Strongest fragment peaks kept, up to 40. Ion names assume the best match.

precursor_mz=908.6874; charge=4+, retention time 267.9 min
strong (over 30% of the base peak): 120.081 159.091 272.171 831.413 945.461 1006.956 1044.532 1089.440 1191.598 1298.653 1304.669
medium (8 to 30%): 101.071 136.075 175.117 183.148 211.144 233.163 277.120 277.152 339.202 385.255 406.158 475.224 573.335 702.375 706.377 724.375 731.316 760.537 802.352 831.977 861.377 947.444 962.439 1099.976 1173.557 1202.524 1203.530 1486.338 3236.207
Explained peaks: 175.12: y1, 272.17: y2, 385.26: y3, 573.34: y5, 702.38: y6, 831.41: y7, 945.46: y8, 1044.53: y9, 1191.60: y10, 1304.67: y11, 277.15: b2, 1089.44: b10, 1202.52: b11, 1006.96: b19++, 962.44: b18-H2O++, 183.15: internal PI-CO, 211.14: internal PI, 339.20: internal PIQ, 724.38: internal PIQAWQ, 101.07: immonium Q, 120.08: immonium F, 136.08: immonium Y, 159.09: immonium W, 1203.53: b11 iso1
Match: YLC[+57.0215]GAHSDGQLQEGSPIQAWQLFVNEESTIPR with an M+1 precursor
Certainty: 0.90
Elemental formula: C159H240N44O52S; Bonds covered: 14 of 31; Source protein: Polymeric immunoglobulin receptor (PIGR, P01833); Residues: 323-354; Precursor neutral mass: 3630.720 Da (M+1 peak); Residues the ladder does not order: Y1-L2, C3-Q10, Q12-A19, W20-Q21, S28-T29

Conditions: Sample species: Homo sapiens. The sample: fraction: 03. The proteins underwent trypsin digestion. Fragmentation was carried out by HCD.